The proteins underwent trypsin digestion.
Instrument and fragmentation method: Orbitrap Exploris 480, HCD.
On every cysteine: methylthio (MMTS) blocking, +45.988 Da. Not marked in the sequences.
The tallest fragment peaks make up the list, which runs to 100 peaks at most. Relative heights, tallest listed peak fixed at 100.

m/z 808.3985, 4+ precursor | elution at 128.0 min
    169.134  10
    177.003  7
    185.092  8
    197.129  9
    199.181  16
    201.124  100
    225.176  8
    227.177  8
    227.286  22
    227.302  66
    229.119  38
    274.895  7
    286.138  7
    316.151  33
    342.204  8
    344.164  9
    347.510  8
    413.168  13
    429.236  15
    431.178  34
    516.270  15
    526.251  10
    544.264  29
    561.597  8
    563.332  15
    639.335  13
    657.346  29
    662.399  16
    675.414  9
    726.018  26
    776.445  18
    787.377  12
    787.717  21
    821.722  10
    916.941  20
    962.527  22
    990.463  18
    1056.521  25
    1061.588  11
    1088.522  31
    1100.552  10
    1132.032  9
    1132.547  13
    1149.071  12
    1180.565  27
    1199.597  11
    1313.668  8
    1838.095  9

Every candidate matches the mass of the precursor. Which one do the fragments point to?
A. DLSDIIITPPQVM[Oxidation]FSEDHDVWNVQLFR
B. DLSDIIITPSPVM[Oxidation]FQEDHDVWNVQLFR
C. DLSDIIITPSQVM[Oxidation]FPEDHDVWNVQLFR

Option B. In terms of matched b and y ions, the counts are 14 for A, 18 for B and 16 for C.

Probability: 99%
Labelled peaks: 169.13: int PV-CO; 185.09: int PS; 197.13: int PV; 199.18: int II-CO; 201.12: a2; 227.18: int II; 229.12: b2; 286.14: int TPS; 316.15: b3; 342.20: int DII; 344.16: int PVM[Oxidation]; 413.17: b4-H2O; 429.24: int LSDI; 431.18: b4; 516.27: a5; 526.25: b5-H2O; 544.26: b5; 563.33: y4; 639.34: b6-H2O; 657.35: b6; 662.40: y5; 726.02: y17+++; 776.45: y6; 787.38: y19+++; 787.72: y19+++ isotope; 916.94: y14++; 962.53: y7; 990.46: y15++; 1056.52: y17-CH4SO++; 1061.59: y8; 1088.52: y17++; 1132.03: y18++; 1180.57: y19++; 1313.67: y10